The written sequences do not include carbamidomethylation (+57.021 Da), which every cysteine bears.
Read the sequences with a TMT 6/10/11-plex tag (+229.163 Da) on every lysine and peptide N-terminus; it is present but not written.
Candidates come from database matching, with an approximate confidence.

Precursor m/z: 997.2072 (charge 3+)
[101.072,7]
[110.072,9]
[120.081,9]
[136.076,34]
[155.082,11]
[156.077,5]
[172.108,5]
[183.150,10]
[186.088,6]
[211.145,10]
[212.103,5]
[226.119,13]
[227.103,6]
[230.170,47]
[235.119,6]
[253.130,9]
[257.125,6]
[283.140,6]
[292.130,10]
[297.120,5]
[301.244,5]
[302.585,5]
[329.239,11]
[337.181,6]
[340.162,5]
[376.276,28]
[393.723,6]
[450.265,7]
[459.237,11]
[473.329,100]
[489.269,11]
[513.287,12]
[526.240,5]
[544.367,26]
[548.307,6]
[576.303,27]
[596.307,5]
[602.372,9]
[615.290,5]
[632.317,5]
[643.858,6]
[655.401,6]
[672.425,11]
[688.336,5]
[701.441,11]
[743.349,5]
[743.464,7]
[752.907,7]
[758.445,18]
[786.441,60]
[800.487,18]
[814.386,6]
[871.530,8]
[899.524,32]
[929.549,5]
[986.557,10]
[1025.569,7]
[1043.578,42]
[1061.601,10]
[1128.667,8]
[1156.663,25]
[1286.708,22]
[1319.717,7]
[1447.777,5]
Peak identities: 376.276 is y1, 473.329 is y2, 544.367 is y3, 672.425 is y4, 743.464 is y5, 800.487 is y6, 1061.601 is y9, 1286.708 is y12, 643.858 is y12^2+, 329.239 is b1, 489.269 is b2, 576.303 is b3, 786.441 is b5, 899.524 is b6, 986.557 is b7, 1043.578 is b8, 1156.663 is b9, 1319.717 is b10, 1447.777 is b11, 655.401 is y4-NH3, 1025.569 is b8-H2O, 301.244 is a1, 548.307 is a3, 758.445 is a5, 871.530 is a6, 1128.667 is a9, 155.082 is internal-PG, 183.150 is internal-PI-CO, 186.088 is internal-QG, 211.145 is internal-PI, 226.119 is internal-GAP, 257.125 is internal-QGA, 283.140 is internal-GAPG, 292.130 is internal-YQ, 340.162 is internal-PGAGG, 101.072 is imm(Q), 120.081 is imm(F), 136.076 is imm(Y), 230.170 is intact tag
Ranking:
  VCSPIISGLYQGAGAPGAGGFGAQAPK (0.99)
PTMs: only the fixed ones | Monoisotopic mass: 2988.5897 Da | Mass error: +3.4 ppm | Precursor neutral mass: 2988.600 Da

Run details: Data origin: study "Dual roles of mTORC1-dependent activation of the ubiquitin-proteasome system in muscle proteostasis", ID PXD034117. The sample is from Mus musculus. Sample details: material: skeletal muscle. Cleaved with trypsin. MS used: Q Exactive HF.